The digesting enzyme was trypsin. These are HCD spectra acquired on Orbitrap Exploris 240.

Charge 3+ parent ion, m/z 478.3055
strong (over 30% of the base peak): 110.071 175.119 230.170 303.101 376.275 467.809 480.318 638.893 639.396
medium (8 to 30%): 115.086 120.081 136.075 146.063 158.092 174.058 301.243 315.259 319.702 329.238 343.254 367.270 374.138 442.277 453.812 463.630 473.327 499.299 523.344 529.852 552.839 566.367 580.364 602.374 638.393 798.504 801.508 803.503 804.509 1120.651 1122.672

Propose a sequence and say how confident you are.
(tmt)-VTFK(tmt)PQVR
Estimated probability: 0.99

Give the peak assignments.
immonium F 120.081, y1-NH3 158.092, y1 175.119, whole tag 230.170, a1 301.243, b1 329.238, b4^2+ 467.809, y4 499.299, y7^2+ 552.839, b6^2+ 580.364